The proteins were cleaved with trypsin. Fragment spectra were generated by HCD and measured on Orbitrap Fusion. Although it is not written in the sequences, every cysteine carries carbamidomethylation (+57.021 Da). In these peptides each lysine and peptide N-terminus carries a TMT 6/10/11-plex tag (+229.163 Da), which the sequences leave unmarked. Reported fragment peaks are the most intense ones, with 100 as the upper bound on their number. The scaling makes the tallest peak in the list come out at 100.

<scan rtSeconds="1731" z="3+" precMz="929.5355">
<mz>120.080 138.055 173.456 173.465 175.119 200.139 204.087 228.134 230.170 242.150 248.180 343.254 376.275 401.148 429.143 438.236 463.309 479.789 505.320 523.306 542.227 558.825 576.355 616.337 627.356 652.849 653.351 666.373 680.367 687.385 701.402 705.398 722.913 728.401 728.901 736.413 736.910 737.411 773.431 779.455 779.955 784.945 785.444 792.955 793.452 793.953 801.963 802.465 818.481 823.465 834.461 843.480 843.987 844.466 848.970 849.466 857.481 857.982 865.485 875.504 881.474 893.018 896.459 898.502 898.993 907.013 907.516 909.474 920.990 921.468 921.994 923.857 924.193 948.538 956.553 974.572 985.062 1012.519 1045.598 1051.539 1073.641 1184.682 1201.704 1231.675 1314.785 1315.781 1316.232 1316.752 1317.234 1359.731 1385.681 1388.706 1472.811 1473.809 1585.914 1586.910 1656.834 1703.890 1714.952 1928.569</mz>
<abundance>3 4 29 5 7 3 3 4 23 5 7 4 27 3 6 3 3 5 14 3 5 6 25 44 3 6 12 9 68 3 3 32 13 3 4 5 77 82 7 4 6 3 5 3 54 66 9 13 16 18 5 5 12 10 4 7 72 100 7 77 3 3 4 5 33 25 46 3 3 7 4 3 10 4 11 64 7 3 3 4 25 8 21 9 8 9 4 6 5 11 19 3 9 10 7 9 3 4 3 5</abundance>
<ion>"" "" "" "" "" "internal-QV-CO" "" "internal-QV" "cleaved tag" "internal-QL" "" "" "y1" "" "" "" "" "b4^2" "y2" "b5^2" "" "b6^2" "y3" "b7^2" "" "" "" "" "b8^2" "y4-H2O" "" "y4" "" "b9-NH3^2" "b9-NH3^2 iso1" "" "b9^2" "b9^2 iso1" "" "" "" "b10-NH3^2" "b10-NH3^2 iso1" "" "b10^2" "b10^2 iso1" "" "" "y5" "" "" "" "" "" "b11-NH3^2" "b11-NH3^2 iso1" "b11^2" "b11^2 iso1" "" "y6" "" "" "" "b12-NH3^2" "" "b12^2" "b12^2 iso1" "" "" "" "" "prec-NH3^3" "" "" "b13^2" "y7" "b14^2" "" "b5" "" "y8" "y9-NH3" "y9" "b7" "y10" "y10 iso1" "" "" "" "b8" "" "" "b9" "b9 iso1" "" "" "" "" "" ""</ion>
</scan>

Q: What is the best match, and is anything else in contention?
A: QKNESADQLIQVVGIEAEK (99%)

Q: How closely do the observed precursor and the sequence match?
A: Using the theoretical m/z of 929.5337, one obtains an error of +1.9 ppm.

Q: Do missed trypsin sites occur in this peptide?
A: Missed cleavage count: 1; located after K2.